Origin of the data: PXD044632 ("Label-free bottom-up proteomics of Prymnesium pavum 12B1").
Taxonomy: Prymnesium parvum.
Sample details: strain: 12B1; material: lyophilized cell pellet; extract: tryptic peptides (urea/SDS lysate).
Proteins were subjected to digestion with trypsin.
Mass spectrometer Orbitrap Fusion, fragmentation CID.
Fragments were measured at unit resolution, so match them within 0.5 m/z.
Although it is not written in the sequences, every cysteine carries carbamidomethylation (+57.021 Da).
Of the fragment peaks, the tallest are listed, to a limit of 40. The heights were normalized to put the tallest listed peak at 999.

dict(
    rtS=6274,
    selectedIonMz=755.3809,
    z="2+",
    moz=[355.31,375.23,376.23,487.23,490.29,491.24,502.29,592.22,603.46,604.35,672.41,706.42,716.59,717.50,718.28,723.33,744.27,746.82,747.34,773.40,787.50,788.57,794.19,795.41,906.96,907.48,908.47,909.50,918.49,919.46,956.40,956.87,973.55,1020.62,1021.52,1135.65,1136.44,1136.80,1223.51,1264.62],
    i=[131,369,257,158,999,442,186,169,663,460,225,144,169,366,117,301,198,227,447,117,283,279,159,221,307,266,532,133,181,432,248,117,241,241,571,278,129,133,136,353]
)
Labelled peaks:
  375.23 y3
  376.23 b3
  490.29 y4
  491.24 y4 isotope
  592.22 b5
  603.46 y5
  716.59 y6
  723.33 b6
  747.34 parent-NH3++
  787.50 y7
  907.48 b8
  918.49 y8
  1020.62 b9
  1135.65 b10
Shortlist: {"FVESEMALIDSIR": "secure, 99%"}
Calculated mass: 1508.7545 Da; Mass error: -4.8 ppm; Share of listed intensity explained: 44%; Bonds covered: 7 of 12; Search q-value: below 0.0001; From protein: C2 domain-containing protein (AB1Y20_000286, A0AB34K7P3); Residues: 708-720; Taxon: Prymnesium parvum; Measured neutral mass: 1508.747 Da